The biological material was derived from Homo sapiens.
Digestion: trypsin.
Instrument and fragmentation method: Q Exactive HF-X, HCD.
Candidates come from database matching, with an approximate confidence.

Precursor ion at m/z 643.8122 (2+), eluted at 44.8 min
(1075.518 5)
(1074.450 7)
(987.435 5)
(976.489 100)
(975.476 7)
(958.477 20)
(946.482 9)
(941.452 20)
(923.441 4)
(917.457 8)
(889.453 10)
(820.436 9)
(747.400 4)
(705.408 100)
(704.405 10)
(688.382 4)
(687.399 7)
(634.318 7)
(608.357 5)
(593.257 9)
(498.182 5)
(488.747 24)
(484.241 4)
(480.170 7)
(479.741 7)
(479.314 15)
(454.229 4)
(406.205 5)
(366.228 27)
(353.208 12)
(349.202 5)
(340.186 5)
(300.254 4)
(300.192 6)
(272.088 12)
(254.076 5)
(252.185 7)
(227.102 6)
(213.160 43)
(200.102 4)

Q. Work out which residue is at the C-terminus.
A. The residue is lysine (K).

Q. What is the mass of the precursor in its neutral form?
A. That works out to 1285.610 Da: (m/z − 1.00728) × 2.

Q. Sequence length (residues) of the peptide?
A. 11 residues in total.

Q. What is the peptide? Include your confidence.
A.
1. LVSS[+79.9663]DPEINTK[+4.0251]	almost certain

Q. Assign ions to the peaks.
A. b2 213.160; internal PE 227.102; y2 252.185; b3 300.192; internal PEI 340.186; y3-NH3 349.202; y6 2+ 353.208; y3 366.228; internal PEIN 454.229; y4 479.314; b5-H3PO4 484.241; y9-H3PO4 2+ 488.747; y5 608.357; y6-H2O 687.399; y6-NH3 688.382; y6 705.408; y7 820.436; y8-H3PO4 889.453; y9-H3PO4 976.489; y8 987.435

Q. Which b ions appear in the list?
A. b2 and b3.

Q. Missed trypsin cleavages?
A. No missed cleavages.

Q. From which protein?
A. Nuclear migration protein nudC (NUDC, Q9Y266), residues 257 to 267.